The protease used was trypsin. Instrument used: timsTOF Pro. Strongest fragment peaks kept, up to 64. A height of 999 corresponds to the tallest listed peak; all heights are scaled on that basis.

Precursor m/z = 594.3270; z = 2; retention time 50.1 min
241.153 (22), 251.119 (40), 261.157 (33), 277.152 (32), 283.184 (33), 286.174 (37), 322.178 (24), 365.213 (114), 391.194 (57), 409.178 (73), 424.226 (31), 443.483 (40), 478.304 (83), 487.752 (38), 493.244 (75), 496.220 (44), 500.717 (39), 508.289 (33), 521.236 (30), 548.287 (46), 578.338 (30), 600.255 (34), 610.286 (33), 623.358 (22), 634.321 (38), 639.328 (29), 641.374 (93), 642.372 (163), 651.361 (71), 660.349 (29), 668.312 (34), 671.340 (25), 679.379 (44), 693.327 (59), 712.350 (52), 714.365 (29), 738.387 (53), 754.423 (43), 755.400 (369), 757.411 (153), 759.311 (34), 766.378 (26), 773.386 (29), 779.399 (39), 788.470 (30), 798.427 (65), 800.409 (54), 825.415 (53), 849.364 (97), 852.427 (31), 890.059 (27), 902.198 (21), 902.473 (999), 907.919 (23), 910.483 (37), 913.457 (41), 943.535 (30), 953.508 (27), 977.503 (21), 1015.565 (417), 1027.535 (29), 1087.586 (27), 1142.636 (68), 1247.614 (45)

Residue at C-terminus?
K, that is, lysine.

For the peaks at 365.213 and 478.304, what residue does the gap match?
Peak-to-peak difference 113.091; matches leucine or isoleucine (L/I), residue mass 113.084.

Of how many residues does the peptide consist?
Residues: 10.

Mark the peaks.
m/z 365.21: y3
m/z 478.30: y4
m/z 641.37: y5
m/z 755.40: y6
m/z 902.47: y7
m/z 1015.57: y8
m/z 508.29: y8++
m/z 286.17: b3
m/z 738.39: y6-NH3
m/z 693.33: b6-NH3
m/z 277.15: int. YL
m/z 424.23: int. YLF

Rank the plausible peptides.
1) TALFNYLFAK: 99%

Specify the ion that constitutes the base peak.
The identity of the m/z 902.473 peak is y7: the last 7 residues (FNYLFAK), charge 1+.

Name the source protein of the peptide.
Glutamate--tRNA ligase (gltX, A5FL73), residues 24 to 33.

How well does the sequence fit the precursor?
A theoretical m/z of 594.3266 puts the error at +0.7 ppm.